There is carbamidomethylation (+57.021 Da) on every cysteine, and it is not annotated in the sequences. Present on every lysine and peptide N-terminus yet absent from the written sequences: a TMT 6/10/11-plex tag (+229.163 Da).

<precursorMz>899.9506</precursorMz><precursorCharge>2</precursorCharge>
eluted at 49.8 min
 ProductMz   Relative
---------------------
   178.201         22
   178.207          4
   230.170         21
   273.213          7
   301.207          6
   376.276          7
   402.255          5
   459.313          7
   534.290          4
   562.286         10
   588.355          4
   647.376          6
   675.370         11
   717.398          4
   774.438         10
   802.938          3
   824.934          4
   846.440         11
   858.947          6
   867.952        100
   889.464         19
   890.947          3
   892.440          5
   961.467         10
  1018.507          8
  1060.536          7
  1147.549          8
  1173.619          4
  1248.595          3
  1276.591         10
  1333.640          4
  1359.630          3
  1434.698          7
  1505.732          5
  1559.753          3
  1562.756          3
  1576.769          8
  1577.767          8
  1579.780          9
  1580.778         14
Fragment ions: y1 (376.276), b1 (301.207), b2 (402.255), b3 (562.286), b4 (675.370), b5 (774.438), b6 (889.464), b7 (1018.507), b8 (1147.549), b9 (1276.591), y2-CH4SO (459.313), y3-CH4SO (588.355), y4-CH4SO (717.398), y5-CH4SO (846.440), y6-CH4SO (961.467), y7-CH4SO (1060.536), y8-CH4SO (1173.619), y10-CH4SO (1434.698), b10-CH4SO (1359.630), a1 (273.213), a3 (534.290), a4 (647.376), a9 (1248.595), parent-CH4SO^2 (867.952), parent-H2O^2 (890.947), cleaved tag (230.170)
Candidate: ATCLVDEEEM[Oxidation]K
Assignment confidence: 0.99
PTMs: oxidation on M10
Molecular formula: C69[13C]8H129N15[15N]2O27S2
Precursor error: -1.5 ppm
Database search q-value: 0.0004
Organism: Mus musculus
Residues whose order the peaks leave open: none

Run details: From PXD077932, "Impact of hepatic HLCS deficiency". The sample was obtained from Mus musculus. The sample: run type: fraction series; material: liver; genotype: Hlcs floxed; time: 24 h fasted; tmt mix: eGFP-injected control and iCre-injected Hlcs liver knockout; fraction: 21. For digestion, trypsin was used. Precursors were fragmented using HCD; instrument: Orbitrap Fusion Lumos.